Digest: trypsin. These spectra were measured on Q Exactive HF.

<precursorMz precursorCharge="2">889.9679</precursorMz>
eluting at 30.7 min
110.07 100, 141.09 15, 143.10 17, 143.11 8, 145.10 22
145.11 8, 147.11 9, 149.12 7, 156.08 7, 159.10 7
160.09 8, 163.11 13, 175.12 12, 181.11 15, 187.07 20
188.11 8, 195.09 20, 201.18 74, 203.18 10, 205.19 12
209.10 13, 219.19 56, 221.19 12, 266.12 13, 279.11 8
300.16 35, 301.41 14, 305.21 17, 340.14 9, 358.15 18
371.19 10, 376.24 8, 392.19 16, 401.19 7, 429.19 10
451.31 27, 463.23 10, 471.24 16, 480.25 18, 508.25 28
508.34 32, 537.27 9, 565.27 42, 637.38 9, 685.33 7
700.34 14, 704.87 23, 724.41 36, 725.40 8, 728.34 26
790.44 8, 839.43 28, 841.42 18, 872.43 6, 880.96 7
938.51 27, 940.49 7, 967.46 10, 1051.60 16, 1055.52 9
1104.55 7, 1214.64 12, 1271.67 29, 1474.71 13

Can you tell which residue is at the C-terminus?
K = lysine.

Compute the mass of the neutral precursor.
1777.921 Da = 2 × (m/z − 1.00728).

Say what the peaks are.
mz,ion
451.31,y1 +K(itraq8)
508.34,y2 +G
637.38,y3 +E
724.41,y4 +S
839.43,y5 +D
938.51,y6 +V
1051.60,y7 +I
1214.64,y8 +Y
1271.67,y9 +G
704.87,y10 2+ +H
187.07,b2 +DA
300.16,b3 +I
371.19,b4 +A
508.25,b5 +H
565.27,b6 +G
728.34,b7 +Y
841.42,b8 +I
940.49,b9 +V
1055.52,b10 +D
480.25,a5
537.27,a6
700.34,a7
880.96,precursor-H2O 2+
181.11,internal AH-CO
195.09,internal HG
209.10,internal AH
266.12,internal AHG
358.15,internal HGY
429.19,internal AHGY
471.24,internal HGYI
110.07,H immonium
305.21,tag ion

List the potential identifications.
DAIAHGYIVDSEGK(itraq8)
Match confidence: 99%

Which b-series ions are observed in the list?
b2, b3, b4, b5, b6, b7, b8, b9 and b10.

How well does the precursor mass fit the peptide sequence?
From the calculated m/z, 889.9649, an error of +3.3 ppm follows.

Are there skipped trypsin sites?
Missed cleavages: none.

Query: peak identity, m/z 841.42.
m/z 841.42 is identified as b8, representing the first 8 residues (DAIAHGYI), charge 1+.